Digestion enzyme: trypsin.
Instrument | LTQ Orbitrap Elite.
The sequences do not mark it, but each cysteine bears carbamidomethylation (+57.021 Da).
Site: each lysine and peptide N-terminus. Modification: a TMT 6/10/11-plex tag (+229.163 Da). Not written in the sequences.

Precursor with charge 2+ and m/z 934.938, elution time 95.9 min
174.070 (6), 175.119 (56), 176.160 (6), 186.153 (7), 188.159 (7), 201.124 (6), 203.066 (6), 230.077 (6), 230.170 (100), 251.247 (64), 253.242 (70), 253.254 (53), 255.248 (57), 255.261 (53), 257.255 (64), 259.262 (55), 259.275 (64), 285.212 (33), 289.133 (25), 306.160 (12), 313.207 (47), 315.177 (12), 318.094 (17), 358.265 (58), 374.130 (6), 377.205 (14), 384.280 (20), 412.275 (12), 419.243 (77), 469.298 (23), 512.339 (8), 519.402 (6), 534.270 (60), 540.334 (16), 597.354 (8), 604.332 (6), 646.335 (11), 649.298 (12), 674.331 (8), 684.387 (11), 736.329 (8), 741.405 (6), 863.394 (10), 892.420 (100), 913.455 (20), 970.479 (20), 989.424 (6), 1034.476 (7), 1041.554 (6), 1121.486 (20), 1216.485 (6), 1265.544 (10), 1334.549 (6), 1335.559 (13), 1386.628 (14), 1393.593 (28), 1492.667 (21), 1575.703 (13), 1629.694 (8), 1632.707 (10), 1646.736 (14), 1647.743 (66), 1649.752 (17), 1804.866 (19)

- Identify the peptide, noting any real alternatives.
  M[Oxidation]VGAGSGGDGVSDDIMR
Match confidence: secure

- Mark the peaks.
  y1 175.119; GGD internal 230.077; whole tag 230.170; y2-NH3 289.133; y2 306.160; SDD internal 318.094; b1 377.205; b2-CH4SO 412.275; y3 419.243; b3-CH4SO 469.298; y4 534.270; b4-CH4SO 540.334; b5-CH4SO 597.354; b4 604.332; y5 649.298; b6-CH4SO 684.387; y6 736.329; b7-CH4SO 741.405; y8 892.420; b9-CH4SO 913.455; b10-CH4SO 970.479; b10 1034.476; y11 1121.486; y13 1265.544; b14-CH4SO 1386.628; y15 1393.593; y16 1492.667

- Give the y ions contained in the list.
  y1, y2, y3, y4, y5, y6, y8, y11, y13, y15 and y16.